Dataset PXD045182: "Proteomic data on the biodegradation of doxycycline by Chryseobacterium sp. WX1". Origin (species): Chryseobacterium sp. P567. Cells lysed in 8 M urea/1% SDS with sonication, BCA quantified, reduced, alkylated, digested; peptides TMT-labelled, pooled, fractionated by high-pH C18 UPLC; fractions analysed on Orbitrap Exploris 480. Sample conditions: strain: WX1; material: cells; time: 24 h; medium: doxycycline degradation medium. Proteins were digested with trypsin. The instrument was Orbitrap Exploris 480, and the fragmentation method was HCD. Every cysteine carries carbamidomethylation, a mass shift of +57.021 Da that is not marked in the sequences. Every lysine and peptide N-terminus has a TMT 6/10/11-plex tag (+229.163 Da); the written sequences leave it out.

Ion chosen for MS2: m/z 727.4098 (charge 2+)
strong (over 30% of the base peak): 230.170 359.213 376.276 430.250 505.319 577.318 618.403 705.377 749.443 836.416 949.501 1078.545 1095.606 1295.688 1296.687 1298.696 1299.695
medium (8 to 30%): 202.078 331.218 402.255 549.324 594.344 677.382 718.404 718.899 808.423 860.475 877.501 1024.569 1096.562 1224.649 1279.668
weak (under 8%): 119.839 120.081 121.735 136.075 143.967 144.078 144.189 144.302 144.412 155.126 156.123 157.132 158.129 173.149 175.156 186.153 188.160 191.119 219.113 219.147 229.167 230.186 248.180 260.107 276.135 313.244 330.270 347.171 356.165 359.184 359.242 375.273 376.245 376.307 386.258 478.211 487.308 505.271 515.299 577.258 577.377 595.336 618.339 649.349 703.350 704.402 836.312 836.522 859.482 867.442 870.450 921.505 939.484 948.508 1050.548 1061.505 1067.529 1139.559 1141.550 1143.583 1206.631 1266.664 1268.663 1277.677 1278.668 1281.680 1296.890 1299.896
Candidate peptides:
1. EAFQMLEK (firm, 99%)
Theoretical neutral mass: 1452.8052 Da | Precursor mass error: -0.1 ppm | Share of listed intensity explained: 66% | Bonds covered: 7 of 7 | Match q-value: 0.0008 | Measured neutral mass: 1452.805 Da | Order taken from the database: none
What each peak is: 120.081 Imm-F, 191.119 internal AF-CO, 219.113 internal AF, 230.170 whole tag, 260.107 internal QM, 276.135 internal FQ, 331.218 a1, 347.171 internal AFQ, 359.213 b1, 376.276 y1, 402.255 a2, 430.250 b2, 478.211 internal AFQM, 487.308 y2-H2O, 505.319 y2, 549.324 a3, 577.318 b3, 618.403 y3, 677.382 a4, 705.377 b4, 718.404 precursor-H2O^2, 718.899 precursor-NH3^2, 749.443 y4, 808.423 a5, 836.416 b5, 860.475 y5-NH3, 877.501 y5, 921.505 a6, 949.501 b6, 1024.569 y6, 1050.548 a7, 1078.545 b7, 1095.606 y7